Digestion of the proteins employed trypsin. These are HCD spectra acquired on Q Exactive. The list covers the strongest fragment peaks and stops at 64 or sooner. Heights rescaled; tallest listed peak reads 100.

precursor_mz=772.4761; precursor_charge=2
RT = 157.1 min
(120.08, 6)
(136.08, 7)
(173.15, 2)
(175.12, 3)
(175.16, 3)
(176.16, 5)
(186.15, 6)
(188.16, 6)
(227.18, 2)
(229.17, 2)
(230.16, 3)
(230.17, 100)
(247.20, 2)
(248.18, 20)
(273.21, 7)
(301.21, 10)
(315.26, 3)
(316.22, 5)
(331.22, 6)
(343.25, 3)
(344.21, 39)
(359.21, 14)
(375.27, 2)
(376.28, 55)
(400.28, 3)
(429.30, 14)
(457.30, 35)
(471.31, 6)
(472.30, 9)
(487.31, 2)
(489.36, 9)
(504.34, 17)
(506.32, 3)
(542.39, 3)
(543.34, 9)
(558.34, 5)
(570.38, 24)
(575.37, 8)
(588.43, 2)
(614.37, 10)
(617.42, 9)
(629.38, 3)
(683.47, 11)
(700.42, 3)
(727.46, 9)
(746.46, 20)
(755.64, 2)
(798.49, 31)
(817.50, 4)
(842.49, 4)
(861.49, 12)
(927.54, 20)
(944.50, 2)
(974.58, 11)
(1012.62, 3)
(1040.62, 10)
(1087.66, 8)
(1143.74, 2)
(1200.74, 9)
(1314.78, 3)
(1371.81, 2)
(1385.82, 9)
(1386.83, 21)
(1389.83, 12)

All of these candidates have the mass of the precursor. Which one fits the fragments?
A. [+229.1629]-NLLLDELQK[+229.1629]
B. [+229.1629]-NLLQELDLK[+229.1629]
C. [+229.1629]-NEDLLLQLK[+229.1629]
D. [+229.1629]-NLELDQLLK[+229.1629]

(A)

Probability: 99%
Annotation: 227.18 [int. LL], 230.17 [intact tag], 316.22 [a1], 344.21 [b1], 376.28 [y1], 429.30 [a2], 457.30 [b2], 487.31 [y2-17], 504.34 [y2], 542.39 [a3], 570.38 [b3], 617.42 [y3], 683.47 [b4], 746.46 [y4], 798.49 [b5], 861.49 [y5], 927.54 [b6], 974.58 [y6], 1012.62 [a7], 1040.62 [b7], 1087.66 [y7], 1200.74 [y8]
Another precursor seems to contribute: [+229.1629]-AVASAAAALVLK[+229.1629], 2+, precursor 772.00. Ions: 400.28 [b2], 471.31 [b3], 489.36 [y2], 558.34 [b4], 588.43 [y3], 629.38 [b5], 700.42 [b6], 842.49 [b8], 1143.74 [y10]